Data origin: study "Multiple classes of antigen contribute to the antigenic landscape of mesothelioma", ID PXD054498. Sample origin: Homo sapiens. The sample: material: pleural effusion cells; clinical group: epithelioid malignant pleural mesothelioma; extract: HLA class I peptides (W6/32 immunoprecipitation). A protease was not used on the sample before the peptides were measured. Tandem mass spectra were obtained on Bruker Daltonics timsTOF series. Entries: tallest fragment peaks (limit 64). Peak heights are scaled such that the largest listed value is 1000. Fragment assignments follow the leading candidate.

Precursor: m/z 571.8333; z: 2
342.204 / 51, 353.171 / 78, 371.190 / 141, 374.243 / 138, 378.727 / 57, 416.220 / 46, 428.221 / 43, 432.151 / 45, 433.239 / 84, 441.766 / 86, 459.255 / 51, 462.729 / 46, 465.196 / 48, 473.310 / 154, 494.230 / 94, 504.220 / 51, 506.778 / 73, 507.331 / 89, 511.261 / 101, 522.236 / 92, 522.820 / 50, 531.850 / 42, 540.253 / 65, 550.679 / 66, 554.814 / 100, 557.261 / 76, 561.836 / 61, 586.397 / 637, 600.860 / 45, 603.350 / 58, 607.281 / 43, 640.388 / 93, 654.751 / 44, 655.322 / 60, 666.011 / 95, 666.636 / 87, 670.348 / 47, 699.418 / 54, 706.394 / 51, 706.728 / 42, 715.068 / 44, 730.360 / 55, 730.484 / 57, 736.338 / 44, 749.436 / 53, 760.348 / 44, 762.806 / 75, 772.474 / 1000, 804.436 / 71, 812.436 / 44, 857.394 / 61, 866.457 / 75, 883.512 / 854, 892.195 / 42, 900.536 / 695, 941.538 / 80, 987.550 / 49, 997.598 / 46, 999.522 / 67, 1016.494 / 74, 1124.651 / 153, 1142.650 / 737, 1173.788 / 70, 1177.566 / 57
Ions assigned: 374.243: y3 +AKR; 473.310: y4 +V; 586.397: y5 +L; 772.474: y6 +W; 900.536: y7 +Q; 371.190: b3 +ELQ; 557.261: b4 +W; 670.348: b5 +L; 883.512: y7-NH3; 353.171: b3-H2O; 540.253: b4-NH3; 1142.650: p; 428.221: internal LQW
Match: ELQWLVAKR
Estimated confidence: 99%
Also possible: none
Precursor error: -7.6 ppm
Matched intensity: 59%
Cleavages seen: 5 of 8
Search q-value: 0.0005
Organism: Homo sapiens